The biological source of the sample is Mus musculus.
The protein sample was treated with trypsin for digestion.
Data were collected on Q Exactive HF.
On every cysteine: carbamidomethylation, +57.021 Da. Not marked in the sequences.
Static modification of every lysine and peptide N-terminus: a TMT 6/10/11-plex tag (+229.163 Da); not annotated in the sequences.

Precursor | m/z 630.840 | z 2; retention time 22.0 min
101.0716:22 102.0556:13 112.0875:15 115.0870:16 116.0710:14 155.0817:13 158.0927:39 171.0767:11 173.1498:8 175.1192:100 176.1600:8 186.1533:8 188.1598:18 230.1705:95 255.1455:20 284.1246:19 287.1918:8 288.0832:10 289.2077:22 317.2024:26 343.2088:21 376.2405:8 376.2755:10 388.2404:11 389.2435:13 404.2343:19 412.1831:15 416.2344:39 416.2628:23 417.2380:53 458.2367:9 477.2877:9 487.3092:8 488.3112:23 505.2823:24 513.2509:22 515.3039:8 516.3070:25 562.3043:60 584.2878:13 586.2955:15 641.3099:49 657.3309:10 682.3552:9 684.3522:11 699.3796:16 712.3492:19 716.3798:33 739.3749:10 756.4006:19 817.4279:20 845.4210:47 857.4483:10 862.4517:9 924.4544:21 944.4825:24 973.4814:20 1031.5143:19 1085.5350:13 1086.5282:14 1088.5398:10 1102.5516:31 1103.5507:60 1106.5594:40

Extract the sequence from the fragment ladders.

The precursor ion at m/z 630.840 carries charge 2+, so its neutral mass is 1259.665 Da.

y series | from C-terminus | start H2O + H+ (19.018):
y1 175.1192: +156.1014 = R
y3 416.2628: +241.1436 = possibly L/I + Q (order not shown)
y? 699.3796: +283.1168 = possibly P + W (order not shown)
y? 756.4006: +57.0210 = G
y? 857.4483: +101.0477 = T
y? 944.4825: +87.0342 = S
From the final y ion to the whole peptide (MH+): 316.19 = S with the terminal +229.16

b series from the N-terminal end, starting value H+ (1.007):
b1 317.2024: +316.1951 = S with the terminal +229.16
b2 404.2343: +87.0319 = S
b3 505.2823: +101.0480 = T
b4 562.3043: +57.0220 = G
b6 716.3798: +154.0755 = possibly G + P (order not shown)
b7 845.4210: +129.0412 = E
b8 973.4814: +128.0604 = Q
From the last b ion to the whole peptide (MH+ - H2O): 269.18 = possibly L/I + R (order not shown)

From b 973.4814, y 175.1192 and the neutral mass: 113.08 = L/I

Together the steps give SSTG<gap 154.0755>EQLR, with each open stretch written as its mass. L = Leu or Ile.

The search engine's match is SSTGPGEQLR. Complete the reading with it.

PG accounts for the 154.0755 gap (calc. 154.074).
The peptide's calculated mass is 1259.667 Da.

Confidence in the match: probable
Matched peaks: 175.1192 [y1], 416.2628 [y3], 699.3796 [y6], 756.4006 [y7], 857.4483 [y8], 944.4825 [y9], 317.2024 [b1], 404.2343 [b2], 505.2823 [b3], 562.3043 [b4], 716.3798 [b6], 845.4210 [b7], 973.4814 [b8], 158.0927 [y1-17], 682.3552 [y6-17], 739.3749 [y7-17], 289.2077 [a1], 376.2405 [a2], 477.2877 [a3], 817.4279 [a7], 284.1246 [internal PGE], 412.1831 [internal PGEQ], 101.0716 [imm Q], 102.0556 [imm E], 112.0875 [imm R-17], 230.1705 [whole tag]